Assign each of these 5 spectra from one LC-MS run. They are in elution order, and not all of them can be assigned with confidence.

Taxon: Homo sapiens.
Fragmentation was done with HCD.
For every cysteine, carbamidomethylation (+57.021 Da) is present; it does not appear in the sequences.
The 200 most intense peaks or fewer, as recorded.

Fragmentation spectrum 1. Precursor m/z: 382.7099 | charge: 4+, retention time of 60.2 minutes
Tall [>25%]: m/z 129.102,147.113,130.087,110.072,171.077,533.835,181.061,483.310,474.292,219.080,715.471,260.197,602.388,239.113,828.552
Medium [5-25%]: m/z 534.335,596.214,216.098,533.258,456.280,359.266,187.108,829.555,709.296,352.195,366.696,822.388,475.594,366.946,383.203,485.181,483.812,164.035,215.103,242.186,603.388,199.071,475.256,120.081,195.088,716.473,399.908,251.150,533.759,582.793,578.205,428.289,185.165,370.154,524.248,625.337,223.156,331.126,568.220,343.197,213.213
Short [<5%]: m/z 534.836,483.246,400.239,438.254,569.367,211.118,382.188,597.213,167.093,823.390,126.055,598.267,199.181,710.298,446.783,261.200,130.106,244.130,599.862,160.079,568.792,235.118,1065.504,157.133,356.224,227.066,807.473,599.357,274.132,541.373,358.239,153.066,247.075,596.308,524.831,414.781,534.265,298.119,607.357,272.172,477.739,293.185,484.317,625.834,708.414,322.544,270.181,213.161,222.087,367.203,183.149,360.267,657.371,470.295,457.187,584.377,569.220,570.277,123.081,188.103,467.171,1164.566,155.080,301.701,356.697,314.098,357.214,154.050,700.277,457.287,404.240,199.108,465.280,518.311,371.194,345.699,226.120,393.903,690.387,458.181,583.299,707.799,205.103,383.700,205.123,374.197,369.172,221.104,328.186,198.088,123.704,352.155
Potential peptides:
1. SQN[Deamidated]MTHIIKDVIK - 98%
Elemental formula: C66H114N18O21S | Precursor error: -1.4 ppm | Matched intensity: 65% | Protein's organism: Homo sapiens
Peaks accounted for: 147.113 = y1, 260.197 = y2, 359.266 = y3, 474.292 = y4, 602.388 = y5, 301.701 = y5^2, 715.471 = y6, 358.239 = y6^2, 828.552 = y7, 414.781 = y7^2, 483.310 = y8^2, 322.544 = y8^3, 533.835 = y9^2, 356.224 = y9^3, 599.357 = y10^2, 399.908 = y10^3, 438.254 = y11^3, 216.098 = b2, 331.126 = b3, 700.277 = b6, 129.102 = y1-H2O, 130.087 = y1-NH3, 242.186 = y2-H2O, 456.280 = y4-H2O, 584.377 = y5-H2O, 293.185 = y5-NH3^2, 524.831 = y9-H2O^2, 198.088 = b2-H2O, 199.071 = b2-NH3, 314.098 = b3-NH3, 188.103 = a2, 185.165 = int(VI-CO), 187.108 = int(DV-CO), 211.118 = int(TH-CO), 213.161 = int(VI), 215.103 = int(DV), 219.080 = int(N[Deamidated]M-CO), 221.104 = int(TH-H2O), 223.156 = int(HI-CO), 239.113 = int(TH), 244.130 = int(KD), 247.075 = int(N[Deamidated]M), 251.150 = int(HI), 328.186 = int(DVI), 343.197 = int(KDV), 352.195 = int(THI), 357.214 = int(IKD), 370.154 = int(MTH), 465.280 = int(THII), 470.295 = int(IIKD), 485.181 = int(N[Deamidated]MTH), 110.072 = immonium H, 130.106 = y1-H2O+i, 261.200 = y2+i, 360.267 = y3+i, 400.239 = y10^3+i, 457.287 = y4-H2O+i, 483.812 = y8^2+i, 484.317 = y8^2+2i, 534.335 = y9^2+i, 534.836 = y9^2+2i, 599.862 = y10^2+i, 603.388 = y5+i, 716.473 = y6+i, 829.555 = y7+i

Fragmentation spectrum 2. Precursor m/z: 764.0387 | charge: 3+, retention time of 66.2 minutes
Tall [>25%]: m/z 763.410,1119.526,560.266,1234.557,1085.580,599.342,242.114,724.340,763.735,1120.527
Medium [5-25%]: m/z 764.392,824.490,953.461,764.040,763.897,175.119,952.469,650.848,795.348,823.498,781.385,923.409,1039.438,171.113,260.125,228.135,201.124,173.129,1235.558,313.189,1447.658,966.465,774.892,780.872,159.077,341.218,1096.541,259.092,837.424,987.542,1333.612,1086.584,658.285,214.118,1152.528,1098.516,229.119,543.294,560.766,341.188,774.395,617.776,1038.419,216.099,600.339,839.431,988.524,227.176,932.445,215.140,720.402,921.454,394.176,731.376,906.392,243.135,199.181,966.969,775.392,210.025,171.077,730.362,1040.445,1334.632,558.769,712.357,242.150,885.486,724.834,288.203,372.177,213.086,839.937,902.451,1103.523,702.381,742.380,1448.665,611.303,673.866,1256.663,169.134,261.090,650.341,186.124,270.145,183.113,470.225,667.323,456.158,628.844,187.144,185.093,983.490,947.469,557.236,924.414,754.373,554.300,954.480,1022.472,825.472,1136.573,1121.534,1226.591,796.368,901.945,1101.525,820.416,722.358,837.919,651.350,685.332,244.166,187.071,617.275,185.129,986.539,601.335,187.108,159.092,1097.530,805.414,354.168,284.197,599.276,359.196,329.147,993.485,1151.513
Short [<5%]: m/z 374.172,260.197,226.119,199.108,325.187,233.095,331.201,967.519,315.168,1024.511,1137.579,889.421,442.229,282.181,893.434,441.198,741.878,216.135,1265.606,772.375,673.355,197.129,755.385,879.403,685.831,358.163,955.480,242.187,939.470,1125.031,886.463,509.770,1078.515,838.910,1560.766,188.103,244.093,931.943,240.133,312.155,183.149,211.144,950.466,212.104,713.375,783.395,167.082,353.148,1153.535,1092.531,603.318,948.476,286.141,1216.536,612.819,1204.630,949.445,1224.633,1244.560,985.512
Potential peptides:
1. TGTVEEILNVDPVQHTYSCK - 99%
Elemental formula: C98H156N26O35S | Precursor error: -0.2 ppm | Matched intensity: 34% | Protein's organism: Homo sapiens
Peaks accounted for: 394.176 = y3, 557.236 = y4, 658.285 = y5, 795.348 = y6, 923.409 = y7, 1022.472 = y8, 1119.526 = y9, 560.266 = y9^2, 1234.557 = y10, 617.776 = y10^2, 1333.612 = y11, 667.323 = y11^2, 1447.658 = y12, 724.340 = y12^2, 1560.766 = y13, 780.872 = y13^2, 837.424 = y14^2, 901.945 = y15^2, 966.465 = y16^2, 159.077 = b2, 260.125 = b3, 359.196 = b4, 617.275 = b6, 730.362 = b7, 906.392 = y7-NH3, 1101.525 = y9-H2O, 1216.536 = y10-H2O, 772.375 = y13-NH3^2, 893.434 = y15-NH3^2, 242.114 = b3-H2O, 341.188 = b4-H2O, 470.225 = b5-H2O, 599.276 = b6-H2O, 712.357 = b7-H2O, 939.470 = b9-H2O, 983.490 = b18-H2O^2, 331.201 = a4, 764.040 = prec^3, 312.155 = int(VDP), 325.187 = int(PVQ), 329.147 = int(NVD), 341.218 = int(ILN), 354.168 = int(EEI-H2O), 358.163 = int(VEE), 372.177 = int(EEI), 442.229 = int(LNVD), 560.766 = y9^2+i, 837.919 = y14^2+i, 902.451 = y15^2+i, 924.414 = y7+i, 966.969 = y16^2+i, 1120.527 = y9+i, 1121.534 = y9+2i, 1235.558 = y10+i, 1448.665 = y12+i

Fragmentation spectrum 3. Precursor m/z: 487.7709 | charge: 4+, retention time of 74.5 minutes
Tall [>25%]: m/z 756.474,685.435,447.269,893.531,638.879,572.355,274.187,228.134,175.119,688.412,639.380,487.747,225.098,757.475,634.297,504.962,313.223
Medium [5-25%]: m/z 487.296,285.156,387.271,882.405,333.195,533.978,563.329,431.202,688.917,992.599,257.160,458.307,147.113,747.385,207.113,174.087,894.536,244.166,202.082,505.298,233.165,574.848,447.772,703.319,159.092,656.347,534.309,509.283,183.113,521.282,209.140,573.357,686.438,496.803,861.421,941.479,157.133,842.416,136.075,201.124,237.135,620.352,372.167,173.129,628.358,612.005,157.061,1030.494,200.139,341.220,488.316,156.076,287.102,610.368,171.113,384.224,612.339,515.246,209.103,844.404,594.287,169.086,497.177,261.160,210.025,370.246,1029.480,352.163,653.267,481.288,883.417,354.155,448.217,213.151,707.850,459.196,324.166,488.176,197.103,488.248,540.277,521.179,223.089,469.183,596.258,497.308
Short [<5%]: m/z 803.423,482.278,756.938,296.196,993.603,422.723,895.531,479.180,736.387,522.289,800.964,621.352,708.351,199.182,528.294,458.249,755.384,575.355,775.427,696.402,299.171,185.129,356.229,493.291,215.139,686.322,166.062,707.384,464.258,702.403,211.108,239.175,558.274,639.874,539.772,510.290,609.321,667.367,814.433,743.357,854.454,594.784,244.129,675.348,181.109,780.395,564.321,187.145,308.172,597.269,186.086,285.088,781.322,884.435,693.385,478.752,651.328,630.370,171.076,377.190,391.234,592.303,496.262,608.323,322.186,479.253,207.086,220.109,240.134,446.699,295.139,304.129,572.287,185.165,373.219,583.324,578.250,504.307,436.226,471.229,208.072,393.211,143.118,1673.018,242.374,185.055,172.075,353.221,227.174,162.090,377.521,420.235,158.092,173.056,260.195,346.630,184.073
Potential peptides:
1. NSFSHVGAGVVHAINAIVR - 99%
Elemental formula: C86H138N28O24 | Precursor error: +5.4 ppm | Matched intensity: 55% | Protein's organism: Homo sapiens
Peaks accounted for: 175.119 = y1, 274.187 = y2, 387.271 = y3, 458.307 = y4, 572.355 = y5, 685.435 = y6, 756.474 = y7, 893.531 = y8, 447.269 = y8^2, 992.599 = y9, 496.803 = y9^2, 574.848 = y11^2, 610.368 = y12^2, 638.879 = y13^2, 688.412 = y14^2, 756.938 = y15^2, 504.962 = y15^3, 533.978 = y16^3, 612.005 = y18^3, 202.082 = b2, 158.092 = y1-NH3, 257.160 = y2-NH3, 370.246 = y3-NH3, 630.370 = y13-NH3^2, 184.073 = b2-H2O, 185.055 = b2-NH3, 174.087 = a2, 157.133 = int(AI-CO), 181.109 = int(HA-CO), 185.129 = int(AI), 186.086 = int(NA), 197.103 = int(SH-CO), 200.139 = int(IN-CO), 207.086 = int(SH-H2O), 209.103 = int(HA), 209.140 = int(HV-CO), 225.098 = int(SH), 228.134 = int(IN), 237.135 = int(HV), 285.156 = int(VGAG), 299.171 = int(AIN), 308.172 = int(VHA), 322.186 = int(HAI), 324.166 = int(SHV), 354.155 = int(FSH-H2O), 372.167 = int(FSH), 459.196 = int(SFSH), 447.772 = y8^2+i, 497.308 = y9^2+i, 505.298 = y15^3+i, 534.309 = y16^3+i, 573.357 = y5+i, 575.355 = y11^2+i, 612.339 = y18^3+i, 639.380 = y13^2+i, 686.438 = y6+i, 688.917 = y14^2+i, 757.475 = y7+i, 894.536 = y8+i, 895.531 = y8+2i, 993.603 = y9+i

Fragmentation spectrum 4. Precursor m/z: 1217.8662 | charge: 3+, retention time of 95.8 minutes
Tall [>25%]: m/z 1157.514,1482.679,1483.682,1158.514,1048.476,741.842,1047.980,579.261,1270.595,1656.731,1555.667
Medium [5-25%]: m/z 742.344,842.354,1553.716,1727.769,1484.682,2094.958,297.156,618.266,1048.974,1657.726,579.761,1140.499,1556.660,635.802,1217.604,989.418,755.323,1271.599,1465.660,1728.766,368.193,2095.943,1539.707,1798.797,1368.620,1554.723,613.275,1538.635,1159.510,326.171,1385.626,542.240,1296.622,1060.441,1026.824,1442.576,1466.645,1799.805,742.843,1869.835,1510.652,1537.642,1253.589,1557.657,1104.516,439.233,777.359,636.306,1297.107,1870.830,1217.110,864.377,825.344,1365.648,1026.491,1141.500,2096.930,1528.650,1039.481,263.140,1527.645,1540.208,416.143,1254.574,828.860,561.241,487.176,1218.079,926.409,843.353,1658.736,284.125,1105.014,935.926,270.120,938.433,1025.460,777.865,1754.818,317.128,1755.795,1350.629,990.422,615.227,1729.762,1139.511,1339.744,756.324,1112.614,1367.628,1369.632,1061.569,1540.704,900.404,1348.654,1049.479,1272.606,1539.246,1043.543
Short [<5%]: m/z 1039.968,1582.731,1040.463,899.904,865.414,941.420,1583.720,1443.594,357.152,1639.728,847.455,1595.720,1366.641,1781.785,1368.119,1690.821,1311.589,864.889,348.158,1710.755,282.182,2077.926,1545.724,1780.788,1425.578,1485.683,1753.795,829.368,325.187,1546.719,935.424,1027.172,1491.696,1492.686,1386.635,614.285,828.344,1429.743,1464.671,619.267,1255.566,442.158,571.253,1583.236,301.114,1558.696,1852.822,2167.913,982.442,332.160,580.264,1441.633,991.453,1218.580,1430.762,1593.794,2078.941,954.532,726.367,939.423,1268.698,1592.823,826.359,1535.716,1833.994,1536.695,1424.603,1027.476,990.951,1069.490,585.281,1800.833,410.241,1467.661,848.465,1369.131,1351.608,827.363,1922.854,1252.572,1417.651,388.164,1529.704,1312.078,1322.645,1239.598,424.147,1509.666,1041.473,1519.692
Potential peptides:
1. Q[Deamidated]DAGACEVNPLACLPQAAACAPDLPAFSHGGFSHN - 75%
2. QDAGACEVN[Deamidated]PLACLPQAAACAPDLPAFSHGGFSHN - 5%
Localization is not certain.
Protein's organism: Homo sapiens
Peaks accounted for, taking the likeliest candidate: 270.120 = y2, 357.152 = y3, 561.241 = y5, 618.266 = y6, 755.323 = y7, 842.354 = y8, 989.418 = y9, 1157.514 = y11, 579.261 = y11^2, 1270.595 = y12, 635.802 = y12^2, 1385.626 = y13, 1482.679 = y14, 741.842 = y14^2, 1553.716 = y15, 777.359 = y15^2, 1139.511 = y11-H2O, 1464.671 = y14-H2O, 1465.660 = y14-NH3, 1535.716 = y15-H2O, 1536.695 = y15-NH3, 1595.720 = y30-H2O^2, 1639.728 = b32-NH3^2, 282.182 = int(PLA), 284.125 = int(APD), 297.156 = int(PQA), 325.187 = int(NPL), 326.171 = int(PDL), 368.193 = int(PQAA), 410.241 = int(LPQA), 439.233 = int(PQAAA), 579.761 = y11^2+i, 580.264 = y11^2+2i, 619.267 = y6+i, 636.306 = y12^2+i, 742.344 = y14^2+i, 742.843 = y14^2+2i, 756.324 = y7+i, 777.865 = y15^2+i, 843.353 = y8+i, 990.422 = y9+i, 1158.514 = y11+i, 1159.510 = y11+2i, 1271.599 = y12+i, 1272.606 = y12+2i, 1386.635 = y13+i, 1483.682 = y14+i, 1484.682 = y14+2i, 1485.683 = y14+3i, 1554.723 = y15+i

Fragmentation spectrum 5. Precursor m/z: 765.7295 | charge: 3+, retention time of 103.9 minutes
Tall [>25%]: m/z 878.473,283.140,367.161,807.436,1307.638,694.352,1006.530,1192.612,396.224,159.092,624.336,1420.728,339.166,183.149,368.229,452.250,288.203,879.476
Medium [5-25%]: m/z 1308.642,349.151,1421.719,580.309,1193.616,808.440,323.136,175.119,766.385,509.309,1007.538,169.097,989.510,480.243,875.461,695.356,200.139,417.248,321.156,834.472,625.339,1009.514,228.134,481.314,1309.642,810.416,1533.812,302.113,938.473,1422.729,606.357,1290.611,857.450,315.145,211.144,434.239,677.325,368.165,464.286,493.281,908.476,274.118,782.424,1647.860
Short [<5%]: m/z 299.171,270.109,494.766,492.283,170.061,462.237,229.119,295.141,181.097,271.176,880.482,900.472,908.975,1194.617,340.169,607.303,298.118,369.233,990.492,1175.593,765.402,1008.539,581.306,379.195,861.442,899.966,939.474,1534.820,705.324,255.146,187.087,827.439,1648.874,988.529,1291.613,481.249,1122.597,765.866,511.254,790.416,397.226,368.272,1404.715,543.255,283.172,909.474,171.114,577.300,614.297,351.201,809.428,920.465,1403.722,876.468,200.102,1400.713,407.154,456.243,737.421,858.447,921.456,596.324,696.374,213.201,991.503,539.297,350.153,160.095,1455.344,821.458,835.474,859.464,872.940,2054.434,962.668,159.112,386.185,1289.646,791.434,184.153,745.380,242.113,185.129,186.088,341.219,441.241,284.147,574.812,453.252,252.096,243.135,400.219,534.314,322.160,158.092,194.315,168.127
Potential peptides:
1. [Gln->pyro-Glu]-QGTPLPANILDWQALNYEIR - 99%
Elemental formula: C105H159N27O31 | Precursor error: -1.2 ppm | Matched intensity: 83% | Protein's organism: Homo sapiens
Peaks accounted for: 175.119 = y1, 288.203 = y2, 417.248 = y3, 580.309 = y4, 694.352 = y5, 807.436 = y6, 878.473 = y7, 1006.530 = y8, 1192.612 = y9, 1307.638 = y10, 1420.728 = y11, 1533.812 = y12, 1647.860 = y13, 908.476 = y15^2, 270.109 = b3, 367.161 = b4, 480.243 = b5, 577.300 = b6, 875.461 = b9, 1289.646 = b12, 158.092 = y1-NH3, 271.176 = y2-NH3, 400.219 = y3-NH3, 677.325 = y5-NH3, 339.166 = y5-NH3^2, 790.416 = y6-NH3, 861.442 = y7-NH3, 989.510 = y8-NH3, 494.766 = y8-H2O^2, 1175.593 = y9-NH3, 1290.611 = y10-NH3, 899.966 = y15-NH3^2, 252.096 = b3-H2O, 349.151 = b4-H2O, 462.237 = b5-H2O, 857.450 = b9-H2O, 242.113 = a3, 452.250 = a5, 169.097 = int(PA), 183.149 = int(PL-CO), 185.129 = int(AL), 186.088 = int(AN), 200.102 = int(QA), 200.139 = int(NI-CO), 211.144 = int(PL), 228.134 = int(NI), 229.119 = int(LD), 243.135 = int(EI), 274.118 = int(DW-CO), 283.140 = int(PAN), 299.171 = int(ANI), 302.113 = int(DW), 315.145 = int(WQ), 341.219 = int(NIL), 386.185 = int(WQA), 396.224 = int(LPAN), 407.154 = int(NYE), 456.243 = int(NILD), 493.281 = int(PLPAN), 509.309 = int(PANIL), 543.255 = int(LDWQ), 606.357 = int(PLPANI), 624.336 = int(PANILD), 159.092 = immonium W, 160.095 = immonium W+i, 184.153 = int(PL-CO)+i, 284.147 = int(PAN)+i, 350.153 = b4-H2O+i, 368.165 = b4+i, 397.226 = int(LPAN)+i, 453.252 = a5+i, 481.249 = b5+i, 625.339 = int(PANILD)+i, 695.356 = y5+i, 808.440 = y6+i, 858.447 = b9-H2O+i, 876.468 = b9+i, 879.476 = y7+i, 880.482 = y7+2i, 900.472 = y15-NH3^2+i, 908.975 = y15^2+i, 909.474 = y15^2+2i, 1007.538 = y8+i, 1008.539 = y8+2i, 1193.616 = y9+i, 1194.617 = y9+2i, 1291.613 = y10-NH3+i, 1308.642 = y10+i, 1309.642 = y10+2i, 1421.719 = y11+i, 1422.729 = y11+2i, 1534.820 = y12+i, 1648.874 = y13+i